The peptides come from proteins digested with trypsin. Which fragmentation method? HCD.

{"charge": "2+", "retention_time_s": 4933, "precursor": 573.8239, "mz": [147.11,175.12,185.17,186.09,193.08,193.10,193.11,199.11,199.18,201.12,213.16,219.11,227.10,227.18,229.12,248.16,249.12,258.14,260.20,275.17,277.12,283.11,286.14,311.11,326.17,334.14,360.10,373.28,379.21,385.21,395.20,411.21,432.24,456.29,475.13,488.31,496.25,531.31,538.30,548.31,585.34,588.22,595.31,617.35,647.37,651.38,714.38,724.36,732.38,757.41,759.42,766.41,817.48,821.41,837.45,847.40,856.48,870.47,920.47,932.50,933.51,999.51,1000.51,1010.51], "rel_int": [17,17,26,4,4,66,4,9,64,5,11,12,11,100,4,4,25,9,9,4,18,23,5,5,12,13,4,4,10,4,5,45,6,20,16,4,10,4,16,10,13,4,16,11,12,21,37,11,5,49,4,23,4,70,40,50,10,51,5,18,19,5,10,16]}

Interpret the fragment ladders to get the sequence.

The precursor ion (m/z 573.8239, charge 2+) has a neutral mass of 1145.633 Da.

y series, C-terminal end first, starting from the mass of water plus a proton (19.018):
y1 147.11: +128.09 = K
y2 248.16: +101.05 = T
y3 395.20: +147.04 = M(+15.99)
y4 496.25: +101.05 = T
y5 595.31: +99.06 = V
y6 724.36: +129.05 = E
y7 821.41: +97.05 = P
y8 920.47: +99.06 = V
Gap between the last y ion and the whole peptide (MH+): 226.17 = a gap consistent with L/I + L/I

Sequence with mass gaps: <gap 226.17>VPEVTM[+15.9949]TK.

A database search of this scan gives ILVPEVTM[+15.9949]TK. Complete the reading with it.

The gap of 226.17 is IL, calculated 226.168.
Calculated mass 1145.637 Da; observed 1145.633 Da.

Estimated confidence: 99%
Explained peaks: 147.11 (y1), 199.18 (a2), 227.18 (b2), 248.16 (y2), 326.17 (internal-VPE), 379.21 (y7-CH4SO++), 395.20 (y3), 411.21 (y7++), 432.24 (y4-CH4SO), 496.25 (y4), 531.31 (y5-CH4SO), 595.31 (y5), 724.36 (y6), 757.41 (y7-CH4SO), 821.41 (y7), 856.48 (y8-CH4SO), 920.47 (y8)
Another precursor seems to contribute: FEGVEEPLAR, charge 2, m/z 573.79; its peaks: 175.12 (y1), 277.12 (b2), 334.14 (b3), 456.29 (y4), 585.34 (y5), 714.38 (y6), 870.47 (y8), 999.51 (y9)